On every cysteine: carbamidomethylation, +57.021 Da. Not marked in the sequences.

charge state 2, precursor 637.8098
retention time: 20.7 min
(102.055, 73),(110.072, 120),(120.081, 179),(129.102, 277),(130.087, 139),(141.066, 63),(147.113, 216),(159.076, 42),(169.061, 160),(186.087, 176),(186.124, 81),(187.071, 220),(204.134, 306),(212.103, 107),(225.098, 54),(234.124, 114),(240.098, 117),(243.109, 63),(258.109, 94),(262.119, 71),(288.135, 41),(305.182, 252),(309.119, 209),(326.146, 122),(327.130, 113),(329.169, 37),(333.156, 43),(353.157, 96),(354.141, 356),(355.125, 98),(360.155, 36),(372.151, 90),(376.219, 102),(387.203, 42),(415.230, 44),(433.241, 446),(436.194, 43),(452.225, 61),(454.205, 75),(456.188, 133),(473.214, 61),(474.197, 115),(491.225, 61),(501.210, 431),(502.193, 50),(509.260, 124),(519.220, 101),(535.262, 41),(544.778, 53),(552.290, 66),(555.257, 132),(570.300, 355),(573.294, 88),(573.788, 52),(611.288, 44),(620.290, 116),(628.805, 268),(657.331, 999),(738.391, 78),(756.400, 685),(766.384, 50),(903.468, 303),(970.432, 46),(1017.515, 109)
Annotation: y1 = 147.113; y2 = 204.134; y3 = 305.182; y4 = 376.219; y5 = 433.241; y6 = 570.300; y7 = 657.331; y7^2 = 329.169; y8 = 756.400; y9 = 903.468; y10 = 1017.515; y10^2 = 509.260; y11^2 = 544.778; y12^2 = 573.294; b2 = 187.071; b3 = 258.109; b4 = 372.151; b5 = 519.220; b10 = 970.432; y1-H2O = 129.102; y1-NH3 = 130.087; y2-H2O = 186.124; y5-H2O = 415.230; y6-H2O = 552.290; y8-H2O = 738.391; b2-H2O = 169.061; b3-H2O = 240.098; b4-H2O = 354.141; b4-NH3 = 355.125; b5-H2O = 501.210; b5-NH3 = 502.193; a1 = 102.055; a2 = 159.076; a5 = 491.225; prec-H2O^2 = 628.805; internal AN = 186.087; internal SH = 225.098; internal NF-CO = 234.124; internal GAN = 243.109; internal NF = 262.119; internal ANF = 333.156; internal SHGA = 353.157; imm H = 110.072; imm F = 120.081
Leading candidate: EGANFVSHGATGK
P(correct): 0.99
PTMs: none; Chemical formula: C54H83N17O19; Explained intensity: 83%; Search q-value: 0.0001; From protein: Argininosuccinate synthase (ASS1, A0A671YR20); Organism: Sparus aurata; Residues the ladder does not order: none

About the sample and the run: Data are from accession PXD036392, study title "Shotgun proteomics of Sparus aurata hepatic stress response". Source organism: Sparus aurata. Sample conditions: material: liver; trial: net handling; time: 45 days. The peptides result from digestion with trypsin. The data come from Q Exactive.